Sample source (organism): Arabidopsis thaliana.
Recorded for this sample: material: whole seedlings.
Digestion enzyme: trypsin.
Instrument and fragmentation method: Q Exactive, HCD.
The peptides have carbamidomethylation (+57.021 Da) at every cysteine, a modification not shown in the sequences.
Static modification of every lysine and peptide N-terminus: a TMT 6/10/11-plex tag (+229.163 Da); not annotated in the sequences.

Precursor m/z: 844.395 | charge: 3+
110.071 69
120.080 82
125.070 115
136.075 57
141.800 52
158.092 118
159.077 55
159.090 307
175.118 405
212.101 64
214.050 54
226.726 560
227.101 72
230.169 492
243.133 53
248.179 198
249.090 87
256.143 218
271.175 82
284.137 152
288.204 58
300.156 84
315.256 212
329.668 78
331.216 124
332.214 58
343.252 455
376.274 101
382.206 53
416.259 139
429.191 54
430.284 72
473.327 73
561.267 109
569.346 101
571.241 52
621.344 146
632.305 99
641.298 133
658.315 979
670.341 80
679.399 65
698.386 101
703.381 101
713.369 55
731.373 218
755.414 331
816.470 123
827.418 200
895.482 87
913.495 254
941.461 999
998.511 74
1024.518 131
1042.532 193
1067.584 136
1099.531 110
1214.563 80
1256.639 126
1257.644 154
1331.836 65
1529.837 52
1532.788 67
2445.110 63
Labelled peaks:
175.118	y(1)
561.267	y(5)
658.315	y(6)
329.668	y(6)++
1099.531	y(10)
1214.563	y(11)
343.252	b(1)
569.346	b(3)
698.386	b(4)
755.414	b(5)
941.461	b(6)
1042.532	b(7)
158.092	y(1)-NH3
641.298	y(6)-NH3
1024.518	b(7)-H2O
315.256	a(1)
913.495	a(6)
159.077	GT internal
227.101	PE internal
249.090	TM[+15.9949] internal
256.143	PW-CO internal
284.137	PW internal
159.090	imm W
230.169	tag ion
Match: IPEEGWTM[+15.9949]QDGTPWPGNNTR 0.90; or IPEEGWTM[+15.9949]QDTGPWPGNNTR 0.05
Chemical formula: C107[13C]4H164N29[15N]O36S; Calculated mass: 2530.1750 Da; Cleavages seen: 11 of 19; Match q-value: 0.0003; Order not shown by the fragments: P2-E3, M8-Q9, G11-W14, G16-T19